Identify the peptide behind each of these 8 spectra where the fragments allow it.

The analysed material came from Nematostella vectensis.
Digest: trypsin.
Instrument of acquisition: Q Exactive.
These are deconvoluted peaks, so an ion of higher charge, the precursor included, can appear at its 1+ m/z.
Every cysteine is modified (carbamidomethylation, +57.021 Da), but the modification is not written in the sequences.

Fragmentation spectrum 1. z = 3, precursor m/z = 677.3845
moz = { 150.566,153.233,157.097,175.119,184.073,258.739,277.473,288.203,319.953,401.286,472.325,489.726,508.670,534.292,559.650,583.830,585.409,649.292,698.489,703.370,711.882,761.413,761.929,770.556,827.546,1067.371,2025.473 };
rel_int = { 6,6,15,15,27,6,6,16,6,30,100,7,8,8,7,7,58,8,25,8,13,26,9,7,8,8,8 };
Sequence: none found

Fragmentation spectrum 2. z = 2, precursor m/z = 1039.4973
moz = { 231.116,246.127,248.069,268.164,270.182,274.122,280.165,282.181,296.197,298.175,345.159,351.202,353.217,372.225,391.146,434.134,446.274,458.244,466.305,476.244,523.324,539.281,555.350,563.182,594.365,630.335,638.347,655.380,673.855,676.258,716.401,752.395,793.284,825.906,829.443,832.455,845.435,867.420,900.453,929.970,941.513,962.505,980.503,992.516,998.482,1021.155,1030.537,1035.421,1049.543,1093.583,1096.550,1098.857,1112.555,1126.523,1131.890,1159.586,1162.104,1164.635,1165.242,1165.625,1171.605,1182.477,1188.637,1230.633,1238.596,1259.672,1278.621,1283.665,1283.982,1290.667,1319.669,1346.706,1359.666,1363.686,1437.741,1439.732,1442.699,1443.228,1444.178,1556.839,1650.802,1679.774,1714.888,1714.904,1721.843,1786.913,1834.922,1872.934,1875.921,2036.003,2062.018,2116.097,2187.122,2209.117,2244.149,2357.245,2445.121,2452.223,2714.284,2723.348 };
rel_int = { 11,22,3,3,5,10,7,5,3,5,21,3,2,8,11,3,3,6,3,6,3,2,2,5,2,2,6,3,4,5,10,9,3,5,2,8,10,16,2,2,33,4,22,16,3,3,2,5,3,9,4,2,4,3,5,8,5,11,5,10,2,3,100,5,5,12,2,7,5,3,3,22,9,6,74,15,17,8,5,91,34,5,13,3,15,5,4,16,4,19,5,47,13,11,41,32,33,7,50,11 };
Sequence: unassigned

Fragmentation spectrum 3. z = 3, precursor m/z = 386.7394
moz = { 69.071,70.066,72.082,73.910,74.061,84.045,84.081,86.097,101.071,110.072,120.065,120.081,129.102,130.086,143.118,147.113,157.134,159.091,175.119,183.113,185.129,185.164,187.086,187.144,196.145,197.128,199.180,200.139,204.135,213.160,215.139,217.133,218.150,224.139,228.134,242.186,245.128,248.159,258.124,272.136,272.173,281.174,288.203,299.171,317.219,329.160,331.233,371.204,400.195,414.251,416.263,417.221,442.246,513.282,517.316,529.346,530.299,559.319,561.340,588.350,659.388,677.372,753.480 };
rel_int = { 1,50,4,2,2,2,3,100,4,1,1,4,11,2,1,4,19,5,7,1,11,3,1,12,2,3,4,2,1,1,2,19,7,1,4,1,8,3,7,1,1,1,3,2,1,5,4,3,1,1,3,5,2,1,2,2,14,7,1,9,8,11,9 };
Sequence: unknown

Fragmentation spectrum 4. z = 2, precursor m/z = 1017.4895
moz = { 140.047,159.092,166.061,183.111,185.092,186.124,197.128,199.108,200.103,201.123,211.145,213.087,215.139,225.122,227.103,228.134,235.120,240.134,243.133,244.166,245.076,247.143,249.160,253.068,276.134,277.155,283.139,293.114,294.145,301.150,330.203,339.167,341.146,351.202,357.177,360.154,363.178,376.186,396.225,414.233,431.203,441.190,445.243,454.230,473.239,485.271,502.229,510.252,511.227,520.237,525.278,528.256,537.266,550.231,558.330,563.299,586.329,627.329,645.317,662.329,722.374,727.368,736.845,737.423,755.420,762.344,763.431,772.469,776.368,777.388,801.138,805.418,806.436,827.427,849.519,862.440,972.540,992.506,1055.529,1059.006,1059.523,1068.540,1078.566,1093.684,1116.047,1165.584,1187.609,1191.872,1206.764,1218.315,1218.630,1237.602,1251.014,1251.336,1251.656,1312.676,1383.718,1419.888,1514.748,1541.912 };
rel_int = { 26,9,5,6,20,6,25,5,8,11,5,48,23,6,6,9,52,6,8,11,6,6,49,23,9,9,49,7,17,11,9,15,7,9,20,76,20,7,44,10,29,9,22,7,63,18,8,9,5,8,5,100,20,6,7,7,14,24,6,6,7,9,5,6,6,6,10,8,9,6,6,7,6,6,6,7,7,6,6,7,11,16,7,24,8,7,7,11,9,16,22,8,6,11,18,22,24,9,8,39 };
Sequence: VTFDDYKKAMIATCDQK
Confidence in the match: 30%
Next best: other (prob. 70%)
Peak annotations:
- y4, 550.23
- y10, 1165.58
- b2, 201.12
- b9, 1068.54
- b11, 1312.68
- b12, 1383.72
- y13-H2O^2, 777.39
- b2-H2O, 183.11

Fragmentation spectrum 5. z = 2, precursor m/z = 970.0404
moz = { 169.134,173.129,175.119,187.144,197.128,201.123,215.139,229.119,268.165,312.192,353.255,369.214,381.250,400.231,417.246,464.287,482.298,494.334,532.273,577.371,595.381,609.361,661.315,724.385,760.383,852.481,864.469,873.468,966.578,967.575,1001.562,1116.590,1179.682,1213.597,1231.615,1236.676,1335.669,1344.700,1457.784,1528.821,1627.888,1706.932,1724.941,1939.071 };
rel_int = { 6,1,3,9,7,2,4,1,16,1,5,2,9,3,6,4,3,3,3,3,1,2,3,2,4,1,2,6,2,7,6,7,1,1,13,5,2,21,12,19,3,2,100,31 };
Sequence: no reliable match

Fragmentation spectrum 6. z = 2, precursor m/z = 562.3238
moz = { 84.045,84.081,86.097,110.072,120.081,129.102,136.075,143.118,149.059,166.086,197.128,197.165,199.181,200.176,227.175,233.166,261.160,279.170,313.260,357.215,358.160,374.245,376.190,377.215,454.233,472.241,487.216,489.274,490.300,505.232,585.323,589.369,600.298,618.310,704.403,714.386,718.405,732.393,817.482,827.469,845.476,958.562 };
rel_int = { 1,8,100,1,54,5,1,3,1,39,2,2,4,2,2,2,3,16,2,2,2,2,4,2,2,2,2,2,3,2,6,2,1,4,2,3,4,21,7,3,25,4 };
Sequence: unassigned

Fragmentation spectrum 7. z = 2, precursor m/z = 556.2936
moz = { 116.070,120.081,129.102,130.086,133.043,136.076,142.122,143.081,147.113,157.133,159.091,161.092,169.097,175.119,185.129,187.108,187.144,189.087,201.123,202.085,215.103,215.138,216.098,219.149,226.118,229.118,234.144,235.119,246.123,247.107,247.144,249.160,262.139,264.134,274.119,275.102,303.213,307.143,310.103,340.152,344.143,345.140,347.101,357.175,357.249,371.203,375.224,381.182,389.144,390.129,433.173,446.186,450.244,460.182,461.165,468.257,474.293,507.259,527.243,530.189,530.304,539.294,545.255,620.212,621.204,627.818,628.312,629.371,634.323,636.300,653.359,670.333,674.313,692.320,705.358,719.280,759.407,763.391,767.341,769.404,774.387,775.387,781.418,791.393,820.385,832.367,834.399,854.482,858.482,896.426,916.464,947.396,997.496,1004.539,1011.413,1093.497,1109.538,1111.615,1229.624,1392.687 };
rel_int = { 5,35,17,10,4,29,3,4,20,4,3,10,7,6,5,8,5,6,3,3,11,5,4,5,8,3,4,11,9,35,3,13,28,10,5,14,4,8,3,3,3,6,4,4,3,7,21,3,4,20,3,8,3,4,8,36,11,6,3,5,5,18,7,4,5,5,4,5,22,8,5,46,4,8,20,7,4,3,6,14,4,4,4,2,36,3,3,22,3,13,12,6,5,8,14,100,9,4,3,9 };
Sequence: none found

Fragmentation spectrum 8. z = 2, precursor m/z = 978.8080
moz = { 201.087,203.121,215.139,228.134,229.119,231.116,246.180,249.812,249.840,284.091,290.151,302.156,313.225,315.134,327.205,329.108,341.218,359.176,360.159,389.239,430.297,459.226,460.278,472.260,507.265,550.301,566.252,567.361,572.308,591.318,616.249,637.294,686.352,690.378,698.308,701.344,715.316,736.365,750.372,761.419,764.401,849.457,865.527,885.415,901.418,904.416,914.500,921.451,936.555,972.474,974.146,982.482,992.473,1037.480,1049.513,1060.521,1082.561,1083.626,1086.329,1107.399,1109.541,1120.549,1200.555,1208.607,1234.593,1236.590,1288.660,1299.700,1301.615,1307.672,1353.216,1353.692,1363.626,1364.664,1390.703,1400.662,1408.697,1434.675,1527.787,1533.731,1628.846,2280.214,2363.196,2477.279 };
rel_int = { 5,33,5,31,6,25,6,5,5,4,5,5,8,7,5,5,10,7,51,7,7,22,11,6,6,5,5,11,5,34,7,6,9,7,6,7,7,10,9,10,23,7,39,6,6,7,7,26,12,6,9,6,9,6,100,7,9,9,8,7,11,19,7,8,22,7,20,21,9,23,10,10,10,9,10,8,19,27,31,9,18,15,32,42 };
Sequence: not identified